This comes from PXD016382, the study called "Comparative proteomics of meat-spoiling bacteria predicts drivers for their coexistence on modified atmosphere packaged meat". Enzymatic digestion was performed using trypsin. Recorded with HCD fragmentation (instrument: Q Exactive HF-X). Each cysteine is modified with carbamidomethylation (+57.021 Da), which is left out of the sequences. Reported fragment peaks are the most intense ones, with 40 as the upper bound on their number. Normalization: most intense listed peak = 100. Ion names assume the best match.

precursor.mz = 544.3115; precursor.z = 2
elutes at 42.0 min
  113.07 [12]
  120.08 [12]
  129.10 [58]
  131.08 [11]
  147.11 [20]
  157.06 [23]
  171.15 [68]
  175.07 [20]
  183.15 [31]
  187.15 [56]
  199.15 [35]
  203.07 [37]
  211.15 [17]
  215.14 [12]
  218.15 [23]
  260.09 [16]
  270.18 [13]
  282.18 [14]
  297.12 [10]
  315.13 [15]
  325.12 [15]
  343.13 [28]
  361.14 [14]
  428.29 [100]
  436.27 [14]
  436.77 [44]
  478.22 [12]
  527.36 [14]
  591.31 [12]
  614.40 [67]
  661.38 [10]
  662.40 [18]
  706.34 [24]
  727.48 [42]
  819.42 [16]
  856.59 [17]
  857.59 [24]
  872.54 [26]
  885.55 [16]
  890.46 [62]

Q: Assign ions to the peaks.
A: 147.11: y1; 218.15: y2; 428.29: y4; 527.36: y5; 614.40: y6; 727.48: y7; 885.55: y9; 203.07: b2; 260.09: b3; 361.14: b4; 129.10: y1-H2O; 343.13: b4-H2O; 175.07: a2; 282.18: internal PIA

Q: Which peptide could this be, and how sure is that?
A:
#1 SDGTISVPIAK, confident
Probable second peptide in the scan: VVAIDISDEK (2+, m/z 544.80): 199.15: b2; 270.18: b3; 478.22: y4; 591.31: y5; 706.34: y6; 819.42: y7; 890.46: y8